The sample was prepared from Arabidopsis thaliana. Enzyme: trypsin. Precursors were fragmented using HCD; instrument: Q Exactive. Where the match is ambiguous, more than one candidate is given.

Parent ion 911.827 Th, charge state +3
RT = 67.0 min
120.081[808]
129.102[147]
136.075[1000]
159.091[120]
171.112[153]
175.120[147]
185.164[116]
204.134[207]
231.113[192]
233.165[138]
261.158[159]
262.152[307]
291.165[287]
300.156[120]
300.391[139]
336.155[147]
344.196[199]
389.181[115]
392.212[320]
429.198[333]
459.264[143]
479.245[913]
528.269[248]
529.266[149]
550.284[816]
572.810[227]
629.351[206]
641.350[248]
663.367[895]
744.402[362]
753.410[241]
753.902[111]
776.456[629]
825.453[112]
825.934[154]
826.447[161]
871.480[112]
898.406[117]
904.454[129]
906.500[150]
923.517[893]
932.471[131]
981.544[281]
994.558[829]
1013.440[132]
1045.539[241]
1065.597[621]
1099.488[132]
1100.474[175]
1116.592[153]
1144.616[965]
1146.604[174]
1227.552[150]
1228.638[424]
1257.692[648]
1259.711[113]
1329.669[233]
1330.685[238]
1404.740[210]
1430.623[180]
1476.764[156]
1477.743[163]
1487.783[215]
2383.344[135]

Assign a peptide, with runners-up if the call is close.
LVGLAHFSVGYIFTYAAFLIASTSGK
Probability correct: 99%
Competing matches: none close

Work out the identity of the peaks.
- 120.081: imm. F
- 129.102: y1-H2O
- 136.075: imm. Y
- 171.112: GL internal
- 185.164: a2
- 204.134: y2
- 233.165: IF-CO internal
- 261.158: IF internal
- 291.165: y3
- 336.155: TYA internal
- 392.212: y4
- 479.245: y5
- 550.284: y6
- 572.810: b11^2
- 629.351: b12^2
- 663.367: y7
- 744.402: b14-H2O^2
- 753.410: b14^2
- 776.456: y8
- 825.453: b8
- 825.934: b15-H2O^2
- 906.500: y9-NH3
- 923.517: y9
- 981.544: b10
- 994.558: y10
- 1065.597: y11
- 1144.616: b11
- 1228.638: y12
- 1257.692: b12
- 1404.740: b13
- 1476.764: y14
- 1487.783: b14-H2O

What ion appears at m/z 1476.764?
What appears at m/z 1476.764 is y14, namely the last 14 residues (FTYAAFLIASTSGK), charge 1+.